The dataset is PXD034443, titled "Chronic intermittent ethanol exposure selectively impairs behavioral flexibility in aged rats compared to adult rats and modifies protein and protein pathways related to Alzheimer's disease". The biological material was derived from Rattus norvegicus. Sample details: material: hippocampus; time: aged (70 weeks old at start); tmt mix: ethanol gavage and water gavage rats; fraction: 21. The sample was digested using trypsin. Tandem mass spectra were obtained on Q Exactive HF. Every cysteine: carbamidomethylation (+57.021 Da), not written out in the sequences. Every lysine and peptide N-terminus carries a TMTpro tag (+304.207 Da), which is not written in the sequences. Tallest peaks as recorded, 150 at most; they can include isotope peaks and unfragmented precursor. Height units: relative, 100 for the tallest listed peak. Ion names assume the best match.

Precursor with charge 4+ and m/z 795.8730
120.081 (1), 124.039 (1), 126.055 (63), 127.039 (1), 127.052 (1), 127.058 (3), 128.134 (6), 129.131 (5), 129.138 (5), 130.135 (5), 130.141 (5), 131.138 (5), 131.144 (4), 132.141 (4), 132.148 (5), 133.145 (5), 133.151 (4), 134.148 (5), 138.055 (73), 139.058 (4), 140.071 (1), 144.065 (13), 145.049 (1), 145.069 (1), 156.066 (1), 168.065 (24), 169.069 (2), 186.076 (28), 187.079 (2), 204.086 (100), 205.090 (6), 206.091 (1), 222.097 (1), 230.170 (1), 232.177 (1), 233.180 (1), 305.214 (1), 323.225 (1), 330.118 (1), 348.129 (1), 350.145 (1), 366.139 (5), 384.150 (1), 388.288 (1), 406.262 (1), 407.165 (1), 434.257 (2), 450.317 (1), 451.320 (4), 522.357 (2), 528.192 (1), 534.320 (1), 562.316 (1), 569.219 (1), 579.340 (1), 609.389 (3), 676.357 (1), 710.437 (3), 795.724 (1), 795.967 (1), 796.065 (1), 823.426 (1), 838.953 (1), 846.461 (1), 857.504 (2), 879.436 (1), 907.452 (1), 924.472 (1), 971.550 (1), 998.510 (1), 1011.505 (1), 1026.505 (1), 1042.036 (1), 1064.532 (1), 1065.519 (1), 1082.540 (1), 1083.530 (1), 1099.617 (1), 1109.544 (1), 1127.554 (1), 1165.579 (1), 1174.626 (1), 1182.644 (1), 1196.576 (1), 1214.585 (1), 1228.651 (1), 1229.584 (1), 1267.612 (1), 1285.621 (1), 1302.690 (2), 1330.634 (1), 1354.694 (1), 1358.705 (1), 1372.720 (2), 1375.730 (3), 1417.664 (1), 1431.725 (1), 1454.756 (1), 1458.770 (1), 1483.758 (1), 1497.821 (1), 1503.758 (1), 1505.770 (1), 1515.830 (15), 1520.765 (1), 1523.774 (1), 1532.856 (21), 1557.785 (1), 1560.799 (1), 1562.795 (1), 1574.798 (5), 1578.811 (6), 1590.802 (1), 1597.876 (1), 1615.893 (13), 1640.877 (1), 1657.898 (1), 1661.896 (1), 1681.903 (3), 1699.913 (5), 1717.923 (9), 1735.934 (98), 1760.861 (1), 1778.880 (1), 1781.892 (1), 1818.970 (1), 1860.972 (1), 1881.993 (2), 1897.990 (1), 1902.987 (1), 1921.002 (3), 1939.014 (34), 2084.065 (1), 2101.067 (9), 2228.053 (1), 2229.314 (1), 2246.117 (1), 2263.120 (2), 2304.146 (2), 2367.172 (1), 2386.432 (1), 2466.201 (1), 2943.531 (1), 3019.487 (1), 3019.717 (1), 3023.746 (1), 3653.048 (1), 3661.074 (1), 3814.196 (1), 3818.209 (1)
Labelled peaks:
ion	m/z
y1 +K	451.320
y2 +A	522.357
y3 +S	609.389
y4 +T	710.437
y5 +F	857.504
b1 +E	434.257
b4 +QNF	823.426
oxonium HexNAc fragment	138.055
oxonium HexNAc fragment	144.065
oxonium HexNAc-2H2O	168.065
oxonium HexNAc-H2O	186.076
oxonium HexNAc	204.086
oxonium HexHexNAc	366.139
Y0	1532.856
Y1	1735.934
Y1+Fuc	1881.993
Y2	1939.014
Y3	2101.067
Y4	2263.120
intact tag	305.214
tag reporter	128.134
tag reporter	129.131
tag reporter	129.138
tag reporter	130.135
tag reporter	130.141
tag reporter	131.138
tag reporter	131.144
tag reporter	132.141
tag reporter	132.148
tag reporter	133.145
tag reporter	133.151
tag reporter	134.148
oxonium HexNAc fragment+i	139.058
oxonium HexNAc fragment+i	145.069
oxonium HexNAc-2H2O+i	169.069
oxonium HexNAc-H2O+i	187.079
oxonium HexNAc+i	205.090
oxonium HexNAc+2i	206.091
Interpretation: EQN[Glycan:HexNAc5Hex3Fuc1]FTSAK [fairly high, 90%]
PTMs: an N-glycan of composition HexNAc5Hex3Fuc1 on N3
Monoisotopic mass: 3179.4624 Da
Explained intensity: 73%
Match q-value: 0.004
From protein: Leukocyte surface antigen CD47 (Cd47, P97829)
Residues: 78-85
Protein's organism: Rattus norvegicus
Residues the ladder does not order: Q2-N3